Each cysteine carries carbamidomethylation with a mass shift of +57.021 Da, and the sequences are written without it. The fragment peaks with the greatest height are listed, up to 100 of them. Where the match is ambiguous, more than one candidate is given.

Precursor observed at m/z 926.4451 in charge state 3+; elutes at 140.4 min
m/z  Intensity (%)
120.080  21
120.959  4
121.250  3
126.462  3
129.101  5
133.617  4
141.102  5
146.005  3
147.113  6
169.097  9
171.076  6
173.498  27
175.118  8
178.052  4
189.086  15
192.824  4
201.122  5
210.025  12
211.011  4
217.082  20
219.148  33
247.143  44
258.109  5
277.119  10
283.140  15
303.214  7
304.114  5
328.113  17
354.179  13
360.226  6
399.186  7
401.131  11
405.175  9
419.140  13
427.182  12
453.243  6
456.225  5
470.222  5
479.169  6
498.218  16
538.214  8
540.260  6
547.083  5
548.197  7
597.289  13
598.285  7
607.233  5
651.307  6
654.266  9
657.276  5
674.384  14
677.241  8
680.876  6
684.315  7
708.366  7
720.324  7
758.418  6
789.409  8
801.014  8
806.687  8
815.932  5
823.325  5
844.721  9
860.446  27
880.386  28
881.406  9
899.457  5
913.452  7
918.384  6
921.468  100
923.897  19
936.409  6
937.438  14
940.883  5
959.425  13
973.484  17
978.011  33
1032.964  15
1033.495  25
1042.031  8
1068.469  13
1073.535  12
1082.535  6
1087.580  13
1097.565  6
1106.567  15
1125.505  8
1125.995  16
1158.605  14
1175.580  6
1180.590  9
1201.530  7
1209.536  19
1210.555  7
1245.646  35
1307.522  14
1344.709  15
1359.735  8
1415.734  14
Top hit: SESDFEQLPDDVAVSANIADIEEKR - near certain
Mods: none
Explained intensity: 44%
From protein: Neutrophil cytosol factor 4 (Ncf4, P97369)
Location: 9-33
Precursor neutral mass: 2776.313 Da
Peak labels:
120.080  immonium F
175.118  y1
189.086  a2
217.082  b2
303.214  y2
304.114  b3
328.113  internal PDD
401.131  b4-H2O
405.175  internal FEQ
419.140  b4
427.182  internal PDDV
498.218  internal PDDVA
548.197  b5-H2O
597.289  internal PDDVAV
674.384  y5
677.241  b6-H2O
708.366  y13 2+
789.409  y6
823.325  b7
860.446  y7
918.384  b8-H2O
921.468  y17 2+
936.409  b8
978.011  y18 2+
1042.031  y19 2+
1087.580  y9
1097.565  y20-H2O 2+
1106.567  y20 2+
1158.605  y10
1245.646  y11
1344.709  y12
1415.734  y13

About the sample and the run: Biological source: Mus musculus. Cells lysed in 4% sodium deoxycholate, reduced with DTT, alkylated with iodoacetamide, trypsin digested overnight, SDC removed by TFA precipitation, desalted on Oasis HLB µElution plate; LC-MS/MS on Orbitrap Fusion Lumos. The proteins were cleaved with trypsin. Mass spectrometer Orbitrap Fusion Lumos, fragmentation HCD.